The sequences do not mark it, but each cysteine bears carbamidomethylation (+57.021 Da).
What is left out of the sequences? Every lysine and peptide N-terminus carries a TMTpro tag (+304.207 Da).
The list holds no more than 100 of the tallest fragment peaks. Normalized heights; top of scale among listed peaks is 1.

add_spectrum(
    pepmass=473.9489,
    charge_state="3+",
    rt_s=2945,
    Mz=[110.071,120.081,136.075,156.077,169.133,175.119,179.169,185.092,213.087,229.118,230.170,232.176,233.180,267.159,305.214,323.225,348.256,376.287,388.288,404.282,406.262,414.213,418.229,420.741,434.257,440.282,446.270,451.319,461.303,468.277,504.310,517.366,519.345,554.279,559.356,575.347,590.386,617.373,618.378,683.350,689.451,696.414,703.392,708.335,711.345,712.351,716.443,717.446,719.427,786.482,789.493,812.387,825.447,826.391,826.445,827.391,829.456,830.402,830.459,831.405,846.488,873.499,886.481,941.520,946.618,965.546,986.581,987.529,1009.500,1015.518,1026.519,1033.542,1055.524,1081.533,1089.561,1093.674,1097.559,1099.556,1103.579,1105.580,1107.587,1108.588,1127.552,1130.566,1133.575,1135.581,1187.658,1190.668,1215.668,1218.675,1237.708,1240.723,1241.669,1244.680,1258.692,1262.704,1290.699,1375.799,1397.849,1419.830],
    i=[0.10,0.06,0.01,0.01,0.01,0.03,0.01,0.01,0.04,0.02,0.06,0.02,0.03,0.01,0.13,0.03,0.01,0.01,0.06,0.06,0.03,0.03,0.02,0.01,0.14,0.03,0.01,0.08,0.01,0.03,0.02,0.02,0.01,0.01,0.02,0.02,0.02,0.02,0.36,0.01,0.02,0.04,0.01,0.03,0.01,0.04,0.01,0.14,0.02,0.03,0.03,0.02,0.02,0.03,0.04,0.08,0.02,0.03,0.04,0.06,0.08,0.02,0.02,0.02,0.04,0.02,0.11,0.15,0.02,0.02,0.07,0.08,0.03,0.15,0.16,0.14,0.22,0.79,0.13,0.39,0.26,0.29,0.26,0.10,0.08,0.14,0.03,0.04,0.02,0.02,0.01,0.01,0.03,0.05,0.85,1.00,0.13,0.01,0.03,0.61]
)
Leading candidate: ELAVETK, carrying a sodium ion in place of a proton (+21.982 Da) at an undetermined site (confidence 0.40)
Measured neutral mass: 1418.825 Da
Peak identities: 1419.83: parent, 618.38: b3, 717.45: b4, 434.26: b1, 305.21: intact tag, 986.58: y6, 451.32: y1, 468.28: parent-NH3+++, 406.26: a1, 590.39: a3, 689.45: a4, 873.50: y5, 519.35: a2, 703.39: y3

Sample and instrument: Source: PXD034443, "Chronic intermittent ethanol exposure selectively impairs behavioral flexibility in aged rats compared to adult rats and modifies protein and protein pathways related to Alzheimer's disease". Origin (species): Rattus norvegicus. Conditions of this sample: material: hippocampus; time: aged (70 weeks old at start); tmt mix: ethanol gavage and water gavage rats; fraction: 23. Protein cleavage by trypsin. The instrument used was Q Exactive HF.